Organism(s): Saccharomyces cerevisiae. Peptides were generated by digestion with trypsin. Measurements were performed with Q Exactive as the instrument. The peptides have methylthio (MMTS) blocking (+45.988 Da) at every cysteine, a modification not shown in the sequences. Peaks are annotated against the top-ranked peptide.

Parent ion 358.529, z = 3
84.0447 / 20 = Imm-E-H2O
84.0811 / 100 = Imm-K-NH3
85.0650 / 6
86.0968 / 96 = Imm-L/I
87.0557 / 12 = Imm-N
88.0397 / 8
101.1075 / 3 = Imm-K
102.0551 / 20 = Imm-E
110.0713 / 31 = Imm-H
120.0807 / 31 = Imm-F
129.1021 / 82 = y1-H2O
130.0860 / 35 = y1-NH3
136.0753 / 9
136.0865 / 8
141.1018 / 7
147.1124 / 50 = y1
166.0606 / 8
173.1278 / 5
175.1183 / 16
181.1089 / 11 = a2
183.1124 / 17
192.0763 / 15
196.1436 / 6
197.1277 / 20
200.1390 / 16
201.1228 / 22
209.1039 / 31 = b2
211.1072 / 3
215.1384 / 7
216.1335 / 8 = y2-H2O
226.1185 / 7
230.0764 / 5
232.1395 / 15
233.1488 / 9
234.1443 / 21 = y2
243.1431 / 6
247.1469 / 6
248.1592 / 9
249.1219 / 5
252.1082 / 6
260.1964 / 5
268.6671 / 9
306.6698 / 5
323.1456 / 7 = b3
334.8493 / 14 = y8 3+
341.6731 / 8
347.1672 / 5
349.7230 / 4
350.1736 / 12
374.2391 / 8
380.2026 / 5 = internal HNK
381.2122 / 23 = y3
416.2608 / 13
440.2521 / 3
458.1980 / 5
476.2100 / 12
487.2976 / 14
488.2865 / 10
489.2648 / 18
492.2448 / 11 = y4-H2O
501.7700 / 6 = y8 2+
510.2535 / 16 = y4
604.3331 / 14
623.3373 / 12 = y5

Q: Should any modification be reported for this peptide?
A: No, none.

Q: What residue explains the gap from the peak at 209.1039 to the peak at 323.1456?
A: With a residue mass of 114.0429, asparagine (N) matches the gap of 114.0417.

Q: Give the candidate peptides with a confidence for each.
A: AHNKLEFSK - almost certain